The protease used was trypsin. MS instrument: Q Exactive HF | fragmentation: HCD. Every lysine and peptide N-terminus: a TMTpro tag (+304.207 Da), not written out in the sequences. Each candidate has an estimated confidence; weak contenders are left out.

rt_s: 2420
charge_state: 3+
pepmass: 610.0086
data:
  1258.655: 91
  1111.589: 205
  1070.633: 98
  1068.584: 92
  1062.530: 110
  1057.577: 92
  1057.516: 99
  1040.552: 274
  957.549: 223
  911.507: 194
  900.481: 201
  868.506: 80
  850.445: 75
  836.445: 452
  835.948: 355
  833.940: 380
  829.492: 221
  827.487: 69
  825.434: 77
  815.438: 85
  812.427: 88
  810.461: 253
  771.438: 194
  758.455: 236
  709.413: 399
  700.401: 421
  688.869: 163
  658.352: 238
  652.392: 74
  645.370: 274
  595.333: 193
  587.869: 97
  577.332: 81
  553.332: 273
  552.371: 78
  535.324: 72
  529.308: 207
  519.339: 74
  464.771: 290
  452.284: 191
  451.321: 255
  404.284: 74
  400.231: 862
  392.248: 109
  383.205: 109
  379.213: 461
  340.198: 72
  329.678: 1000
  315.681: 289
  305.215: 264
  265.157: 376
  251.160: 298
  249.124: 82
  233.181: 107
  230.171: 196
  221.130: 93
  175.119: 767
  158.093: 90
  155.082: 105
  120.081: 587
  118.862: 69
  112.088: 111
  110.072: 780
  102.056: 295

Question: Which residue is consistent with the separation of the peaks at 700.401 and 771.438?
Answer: A gap of 71.037 fits alanine (A), residue mass 71.037.

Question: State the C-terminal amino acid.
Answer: The residue is arginine (R).

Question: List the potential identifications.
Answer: FTFAETTGLRPGAR 0.99

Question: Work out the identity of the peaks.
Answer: 102.056 = imm(E) | 112.088 = imm(R-NH3) | 120.081 = imm(F) | 158.093 = y1-NH3 | 175.119 = y1 | 305.215 = tag ion | 383.205 = y4-NH3 | 400.231 = y4 | 452.284 = b1 | 464.771 = y9++ | 535.324 = b2-H2O | 553.332 = b2 | 652.392 = y6-NH3 | 688.869 = y13++ | 700.401 = b3 | 709.413 = y7-NH3 | 771.438 = b4 | 810.461 = y8-NH3 | 827.487 = y8 | 900.481 = b5 | 911.507 = y9-NH3 | 1040.552 = y10-NH3 | 1057.577 = y10 | 1111.589 = y11-NH3 | 1258.655 = y12-NH3

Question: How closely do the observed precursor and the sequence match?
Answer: The computed m/z is 610.0061; the error is therefore +4.2 ppm.

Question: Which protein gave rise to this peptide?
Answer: Signal-induced proliferation-associated protein 1 (Sipa1, P46062), residues 709 to 722.

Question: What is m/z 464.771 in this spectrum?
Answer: Peak at m/z 464.771, assigned y9++: the last 9 residues (TTGLRPGAR), charge 2+.

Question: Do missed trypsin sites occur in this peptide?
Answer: Missed cleavages: none.